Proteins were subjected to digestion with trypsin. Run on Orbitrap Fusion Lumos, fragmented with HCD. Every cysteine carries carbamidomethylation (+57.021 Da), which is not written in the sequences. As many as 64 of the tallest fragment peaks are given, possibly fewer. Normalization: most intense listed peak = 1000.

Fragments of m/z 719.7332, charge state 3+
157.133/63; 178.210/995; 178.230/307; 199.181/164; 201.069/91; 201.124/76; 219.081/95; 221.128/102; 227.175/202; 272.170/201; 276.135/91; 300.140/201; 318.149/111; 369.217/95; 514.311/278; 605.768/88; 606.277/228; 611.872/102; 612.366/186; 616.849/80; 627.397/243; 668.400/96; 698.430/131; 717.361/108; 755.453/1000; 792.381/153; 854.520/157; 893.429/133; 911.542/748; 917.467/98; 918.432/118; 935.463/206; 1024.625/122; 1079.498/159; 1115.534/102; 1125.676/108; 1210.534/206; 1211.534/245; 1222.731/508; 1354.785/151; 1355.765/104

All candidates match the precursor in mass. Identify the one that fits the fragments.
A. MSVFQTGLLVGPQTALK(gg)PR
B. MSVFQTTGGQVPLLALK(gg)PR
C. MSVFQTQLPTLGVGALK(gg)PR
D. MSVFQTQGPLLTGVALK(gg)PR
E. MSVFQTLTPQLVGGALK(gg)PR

Best fit: C
b and y ion matches: 6 for A, 6 for B, 15 for C, 8 for D and 9 for E.

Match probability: 99%
Annotation: 755.453 -> y6, 911.542 -> y8, 1222.731 -> y11, 514.311 -> y3, 627.397 -> y4, 935.463 -> b8, 272.170 -> y2, 300.140 -> b3-H2O, 854.520 -> y7, 698.430 -> y5, 1024.625 -> y9, 918.432 -> b8-NH3, 318.149 -> b3, 1125.676 -> y10, 611.872 -> y11++, 917.467 -> b8-H2O, 668.400 -> y12++, 219.081 -> b2, 369.217 -> internal PTLG, 201.069 -> b2-H2O, 276.135 -> internal FQ